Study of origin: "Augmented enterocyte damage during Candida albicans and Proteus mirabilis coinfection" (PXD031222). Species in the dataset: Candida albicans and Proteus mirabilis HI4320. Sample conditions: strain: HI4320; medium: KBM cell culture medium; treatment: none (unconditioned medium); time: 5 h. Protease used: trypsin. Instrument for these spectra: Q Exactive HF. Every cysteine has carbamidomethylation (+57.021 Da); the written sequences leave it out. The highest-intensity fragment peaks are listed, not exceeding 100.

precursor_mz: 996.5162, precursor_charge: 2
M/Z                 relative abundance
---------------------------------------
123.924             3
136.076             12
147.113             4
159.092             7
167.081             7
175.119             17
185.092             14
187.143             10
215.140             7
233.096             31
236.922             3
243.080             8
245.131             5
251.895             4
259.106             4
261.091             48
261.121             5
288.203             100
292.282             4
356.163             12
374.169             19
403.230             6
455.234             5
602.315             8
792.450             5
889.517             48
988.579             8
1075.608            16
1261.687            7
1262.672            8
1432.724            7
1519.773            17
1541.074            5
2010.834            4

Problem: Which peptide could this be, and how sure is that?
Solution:
#1 EMLVSGNWSVPYLLDIR (prob. 99%)

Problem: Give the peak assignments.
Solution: y2+ 288.203 | y7+ 889.517 | b2+ 261.091 | a2+ 233.096 | b3+ 374.169 | y1+ 175.119 | y13+ 1519.773 | y9+ 1075.608 | b3-H2O+ 356.163 | Imm-Y 136.076 | b2-H2O+ 243.080 | y8+ 988.579 | internal PYLLD 602.315 | Imm-W 159.092 | y10+ 1261.687 | y3+ 403.230 | internal PY 261.121 | b4-H2O+ 455.234 | y6+ 792.450 | internal ML 245.131

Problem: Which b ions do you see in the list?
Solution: b2 and b3.

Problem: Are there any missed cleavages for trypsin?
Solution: None were missed.

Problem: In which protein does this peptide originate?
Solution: Undecaprenyl phosphate-alpha-4-amino-4-deoxy-L-arabinose arabinosyl transferase 1 (arnT1, B4EUL1, Proteus mirabilis), residues 45 to 61.